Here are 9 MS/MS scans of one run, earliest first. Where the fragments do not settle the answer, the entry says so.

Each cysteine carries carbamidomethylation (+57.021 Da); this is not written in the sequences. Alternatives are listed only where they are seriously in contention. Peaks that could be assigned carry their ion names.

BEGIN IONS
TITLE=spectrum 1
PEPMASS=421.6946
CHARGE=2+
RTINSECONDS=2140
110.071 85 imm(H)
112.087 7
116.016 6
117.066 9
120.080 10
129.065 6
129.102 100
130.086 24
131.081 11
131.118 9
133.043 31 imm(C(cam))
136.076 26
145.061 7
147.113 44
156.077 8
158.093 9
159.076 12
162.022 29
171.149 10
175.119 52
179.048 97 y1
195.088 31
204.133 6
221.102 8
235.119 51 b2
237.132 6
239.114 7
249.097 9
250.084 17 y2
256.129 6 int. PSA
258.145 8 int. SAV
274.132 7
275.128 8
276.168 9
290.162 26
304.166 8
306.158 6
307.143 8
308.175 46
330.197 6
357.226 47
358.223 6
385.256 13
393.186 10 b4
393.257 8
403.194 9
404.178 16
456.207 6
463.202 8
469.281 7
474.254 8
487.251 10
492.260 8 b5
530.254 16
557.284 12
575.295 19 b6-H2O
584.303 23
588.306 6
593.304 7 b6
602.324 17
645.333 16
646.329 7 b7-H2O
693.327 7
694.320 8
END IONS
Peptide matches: {"HPSAVTAC": "95%"}
Mods: only the fixed ones | Share of listed intensity explained: 30% | Peptide ends: one end was not made by the enzyme | Order taken from the database: H1-P2, S3-A4

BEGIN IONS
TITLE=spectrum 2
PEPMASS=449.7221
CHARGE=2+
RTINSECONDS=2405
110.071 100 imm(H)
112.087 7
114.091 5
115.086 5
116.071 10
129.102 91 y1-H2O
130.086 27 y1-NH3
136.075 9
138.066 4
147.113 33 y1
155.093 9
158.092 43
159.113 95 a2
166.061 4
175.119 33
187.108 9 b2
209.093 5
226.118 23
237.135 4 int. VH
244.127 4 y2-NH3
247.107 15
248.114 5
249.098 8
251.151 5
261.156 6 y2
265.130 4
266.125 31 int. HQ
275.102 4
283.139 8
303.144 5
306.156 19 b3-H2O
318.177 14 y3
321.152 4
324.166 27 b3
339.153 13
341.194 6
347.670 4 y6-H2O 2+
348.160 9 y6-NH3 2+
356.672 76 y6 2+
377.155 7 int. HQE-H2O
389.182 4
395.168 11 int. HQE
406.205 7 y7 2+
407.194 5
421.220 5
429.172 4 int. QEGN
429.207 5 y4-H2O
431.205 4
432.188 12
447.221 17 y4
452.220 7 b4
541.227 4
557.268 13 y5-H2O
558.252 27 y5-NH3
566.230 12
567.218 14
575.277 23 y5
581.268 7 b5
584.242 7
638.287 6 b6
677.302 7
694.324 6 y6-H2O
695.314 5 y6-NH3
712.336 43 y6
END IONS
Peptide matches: {"SVHQEGNK": "99%"}
Mods: none | Share of listed intensity explained: 71% | Peptide ends: one end was not made by the enzyme | Order taken from the database: none

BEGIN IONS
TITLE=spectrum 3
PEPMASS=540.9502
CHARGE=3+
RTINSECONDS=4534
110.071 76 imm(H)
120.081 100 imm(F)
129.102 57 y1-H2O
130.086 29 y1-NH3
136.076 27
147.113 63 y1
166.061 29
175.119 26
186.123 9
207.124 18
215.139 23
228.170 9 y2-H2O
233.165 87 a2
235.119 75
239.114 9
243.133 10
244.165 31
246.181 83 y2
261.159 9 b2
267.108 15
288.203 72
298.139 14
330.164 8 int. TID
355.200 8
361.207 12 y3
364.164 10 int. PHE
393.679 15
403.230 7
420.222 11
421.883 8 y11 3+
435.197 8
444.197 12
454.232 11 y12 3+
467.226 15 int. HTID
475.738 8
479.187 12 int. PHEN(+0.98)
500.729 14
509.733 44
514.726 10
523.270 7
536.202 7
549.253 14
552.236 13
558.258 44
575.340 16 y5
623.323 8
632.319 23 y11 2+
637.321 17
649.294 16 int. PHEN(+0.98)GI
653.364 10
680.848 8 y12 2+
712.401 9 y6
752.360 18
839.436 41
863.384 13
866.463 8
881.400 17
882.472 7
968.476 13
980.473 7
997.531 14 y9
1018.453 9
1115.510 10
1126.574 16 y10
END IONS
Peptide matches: {"FIPHEN(+0.98)GIHTIDVK": "95%"}
Mods: deamidation on N6 | Share of listed intensity explained: 48% | From protein: Filamin-B (Flnb, Q80X90) | Protein's organism: Mus musculus | Order taken from the database: F1-I2, N6-I8, T10-I11

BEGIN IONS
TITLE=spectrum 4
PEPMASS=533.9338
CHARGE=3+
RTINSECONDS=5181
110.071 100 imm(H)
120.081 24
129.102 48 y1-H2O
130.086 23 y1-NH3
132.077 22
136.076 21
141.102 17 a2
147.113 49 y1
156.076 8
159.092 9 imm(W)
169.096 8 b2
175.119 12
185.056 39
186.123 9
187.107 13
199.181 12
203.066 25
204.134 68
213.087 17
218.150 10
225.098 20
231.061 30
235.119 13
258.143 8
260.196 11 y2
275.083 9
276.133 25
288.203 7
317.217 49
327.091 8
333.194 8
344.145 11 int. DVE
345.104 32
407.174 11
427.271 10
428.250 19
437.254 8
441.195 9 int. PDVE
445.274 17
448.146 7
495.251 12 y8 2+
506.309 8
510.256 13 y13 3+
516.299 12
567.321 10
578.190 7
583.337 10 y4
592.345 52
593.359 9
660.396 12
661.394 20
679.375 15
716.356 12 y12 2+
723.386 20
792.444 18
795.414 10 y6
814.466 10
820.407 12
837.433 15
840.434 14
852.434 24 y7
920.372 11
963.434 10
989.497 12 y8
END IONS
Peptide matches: {"APDVEVHGPDWHLK": "99%"}
Mods: none | Share of listed intensity explained: 32% | From protein: AHNAK nucleoprotein (Ahnak, E9Q616) | Protein's organism: Mus musculus | Peptide ends: one end was not made by the enzyme | Order taken from the database: D3-V6, P9-D10, W11-H12

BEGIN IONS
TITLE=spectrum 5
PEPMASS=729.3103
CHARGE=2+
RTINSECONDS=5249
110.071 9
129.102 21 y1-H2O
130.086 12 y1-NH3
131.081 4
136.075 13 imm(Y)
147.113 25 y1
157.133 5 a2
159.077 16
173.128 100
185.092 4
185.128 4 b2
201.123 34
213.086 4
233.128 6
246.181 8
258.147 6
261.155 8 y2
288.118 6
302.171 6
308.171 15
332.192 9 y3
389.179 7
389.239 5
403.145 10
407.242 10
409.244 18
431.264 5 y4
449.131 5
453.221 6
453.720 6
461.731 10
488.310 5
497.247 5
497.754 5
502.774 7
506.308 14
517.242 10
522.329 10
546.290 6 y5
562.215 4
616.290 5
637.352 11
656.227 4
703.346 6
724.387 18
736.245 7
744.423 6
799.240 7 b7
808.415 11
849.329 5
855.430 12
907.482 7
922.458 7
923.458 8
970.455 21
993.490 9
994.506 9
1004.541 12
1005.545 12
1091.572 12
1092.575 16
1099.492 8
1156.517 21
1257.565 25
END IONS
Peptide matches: {"LAPDYDALDVANK with an iron(III) ion in place of three protons (+52.911 Da) (unlocalised)": "40%", "anything else": "60%"}

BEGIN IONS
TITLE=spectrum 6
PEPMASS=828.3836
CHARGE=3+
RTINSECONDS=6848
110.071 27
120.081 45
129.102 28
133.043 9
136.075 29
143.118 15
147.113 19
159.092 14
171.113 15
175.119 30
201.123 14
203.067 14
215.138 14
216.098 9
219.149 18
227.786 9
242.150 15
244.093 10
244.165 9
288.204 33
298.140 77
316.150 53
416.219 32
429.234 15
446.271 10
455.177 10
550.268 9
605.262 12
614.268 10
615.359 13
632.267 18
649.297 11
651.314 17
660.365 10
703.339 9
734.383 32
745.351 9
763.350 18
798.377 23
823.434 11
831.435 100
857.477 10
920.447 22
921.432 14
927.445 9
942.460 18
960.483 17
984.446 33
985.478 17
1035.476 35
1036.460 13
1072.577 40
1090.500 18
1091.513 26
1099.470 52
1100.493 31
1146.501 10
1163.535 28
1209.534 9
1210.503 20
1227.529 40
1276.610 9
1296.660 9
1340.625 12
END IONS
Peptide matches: no reliable match

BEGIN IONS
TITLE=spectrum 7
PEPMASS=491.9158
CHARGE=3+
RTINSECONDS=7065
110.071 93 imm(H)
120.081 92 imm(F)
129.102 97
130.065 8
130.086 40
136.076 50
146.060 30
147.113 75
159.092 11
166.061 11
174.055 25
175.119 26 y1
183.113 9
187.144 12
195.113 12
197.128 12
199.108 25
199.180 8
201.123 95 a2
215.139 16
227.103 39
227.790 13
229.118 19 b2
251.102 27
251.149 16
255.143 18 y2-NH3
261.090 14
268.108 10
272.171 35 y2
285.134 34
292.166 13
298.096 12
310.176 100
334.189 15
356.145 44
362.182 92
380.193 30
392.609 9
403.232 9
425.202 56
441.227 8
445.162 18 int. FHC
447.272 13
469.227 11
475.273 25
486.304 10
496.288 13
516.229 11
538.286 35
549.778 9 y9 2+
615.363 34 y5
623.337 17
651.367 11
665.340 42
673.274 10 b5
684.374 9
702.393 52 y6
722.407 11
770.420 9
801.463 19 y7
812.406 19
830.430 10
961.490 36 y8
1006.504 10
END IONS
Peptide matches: {"DLFHCVSFT(-18.01)LPR": "55%", "DLFHCVS(-18.01)FTLPR": "25%", "anything else": "20%"}
These differ only in where the modification sits.
From protein: Alpha-2-macroglobulin (A2M, Q7SIH1) | Protein's organism: Bos taurus

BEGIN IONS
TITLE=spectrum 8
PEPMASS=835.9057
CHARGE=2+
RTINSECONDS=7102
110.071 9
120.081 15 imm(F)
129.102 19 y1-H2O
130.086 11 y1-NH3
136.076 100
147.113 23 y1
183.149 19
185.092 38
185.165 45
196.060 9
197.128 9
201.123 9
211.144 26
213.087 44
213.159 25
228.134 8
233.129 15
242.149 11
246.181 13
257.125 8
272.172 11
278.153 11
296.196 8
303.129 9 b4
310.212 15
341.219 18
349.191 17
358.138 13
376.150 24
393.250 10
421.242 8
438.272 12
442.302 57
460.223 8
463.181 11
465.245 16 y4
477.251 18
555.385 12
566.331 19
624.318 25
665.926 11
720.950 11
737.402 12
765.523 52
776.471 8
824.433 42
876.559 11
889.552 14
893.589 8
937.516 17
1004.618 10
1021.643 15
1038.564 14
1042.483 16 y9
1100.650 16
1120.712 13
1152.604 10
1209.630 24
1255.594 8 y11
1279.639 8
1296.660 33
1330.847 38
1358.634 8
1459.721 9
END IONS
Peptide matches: {"SSAGLNVDFESVFGNK": "75%", "anything else": "25%"}

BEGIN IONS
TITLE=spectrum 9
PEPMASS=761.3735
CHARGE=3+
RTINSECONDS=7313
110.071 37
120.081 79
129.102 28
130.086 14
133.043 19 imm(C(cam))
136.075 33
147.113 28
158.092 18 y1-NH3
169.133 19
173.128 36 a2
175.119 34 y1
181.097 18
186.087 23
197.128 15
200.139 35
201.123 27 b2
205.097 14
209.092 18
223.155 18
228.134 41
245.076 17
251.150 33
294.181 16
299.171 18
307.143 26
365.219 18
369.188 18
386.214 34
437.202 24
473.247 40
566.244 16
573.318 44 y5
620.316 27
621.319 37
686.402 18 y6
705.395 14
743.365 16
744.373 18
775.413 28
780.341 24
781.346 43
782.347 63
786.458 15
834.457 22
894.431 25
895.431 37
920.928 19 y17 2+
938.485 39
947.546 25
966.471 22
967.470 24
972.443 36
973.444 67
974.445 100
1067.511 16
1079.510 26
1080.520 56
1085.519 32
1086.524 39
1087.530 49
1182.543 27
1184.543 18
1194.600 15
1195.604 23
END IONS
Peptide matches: {"LSLQNCGLTEAGCGILPGMLR with a sodium ion in place of a proton (+21.982 Da) (unlocalised)": "40%", "anything else": "60%"}

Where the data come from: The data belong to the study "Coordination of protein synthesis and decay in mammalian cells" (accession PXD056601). The origin of the sample is Mus musculus. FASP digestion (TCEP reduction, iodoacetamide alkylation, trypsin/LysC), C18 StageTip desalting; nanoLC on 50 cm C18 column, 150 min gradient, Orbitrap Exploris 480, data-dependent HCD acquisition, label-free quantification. The sample was digested using trypsin. Acquisition details: instrument Orbitrap Exploris 480, fragmentation HCD.